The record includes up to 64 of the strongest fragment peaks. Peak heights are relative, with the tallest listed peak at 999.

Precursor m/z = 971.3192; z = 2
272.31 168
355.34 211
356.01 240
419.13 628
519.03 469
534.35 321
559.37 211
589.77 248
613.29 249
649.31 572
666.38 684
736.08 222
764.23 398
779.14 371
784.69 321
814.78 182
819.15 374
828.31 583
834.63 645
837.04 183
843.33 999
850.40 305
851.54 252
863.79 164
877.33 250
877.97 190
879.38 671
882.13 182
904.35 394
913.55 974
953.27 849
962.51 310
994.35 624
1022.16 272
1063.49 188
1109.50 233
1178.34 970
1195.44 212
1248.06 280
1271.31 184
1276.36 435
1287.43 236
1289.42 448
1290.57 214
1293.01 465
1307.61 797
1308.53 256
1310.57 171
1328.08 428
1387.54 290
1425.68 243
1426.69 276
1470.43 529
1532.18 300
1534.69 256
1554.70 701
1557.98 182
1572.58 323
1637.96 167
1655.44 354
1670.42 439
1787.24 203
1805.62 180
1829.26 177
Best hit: SAGASYES(ph)DDDDDDM(ox)PR (99%)
PTMs: phosphorylation on S8 and oxidation on M15; Theoretical neutral mass: 1940.6255 Da; Bond coverage: 12 of 16; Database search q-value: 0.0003
Assignments: y2 272.31 | b5-H2O 356.01 | y3 419.13 | y4 534.35 | y10-H3PO4++ 589.77 | y5 649.31 | b7 666.38 | y12-H3PO4++ 736.08 | y6 764.23 | y12++ 784.69 | y14-H3PO4++ 814.78 | y13++ 828.31 | y15-H3PO4++ 843.33 | b9-H3PO4 850.40 | y14++ 863.79 | y7 879.38 | precursor-H2O++ 962.51 | y8 994.35 | b10 1063.49 | y9 1109.50 | b11 or y10-H3PO4 1178.34 | b12-H3PO4 1195.44 | y10 1276.36 | y11-H3PO4 1307.61 | y11-H3PO4 iso1 1308.53 | b13-H3PO4 1310.57 | y12-H3PO4 1470.43 | b15-H3PO4 1572.58 | y13 1655.44 | b15 1670.42

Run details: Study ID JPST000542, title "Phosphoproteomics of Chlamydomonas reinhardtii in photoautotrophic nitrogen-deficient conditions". Phosphopeptide-enriched digests of Chlamydomonas cells analysed by LC-MS/MS on an LTQ Orbitrap. Sample details: organism: Chlamydomonas reinhardtii; material: cells; genotype: tar1-1 mutant; medium: photoautotrophic, nitrogen-deficient, air with 5% CO2. The sample was digested using trypsin. Measured on LTQ Orbitrap. Fragment tolerance: 0.5 m/z.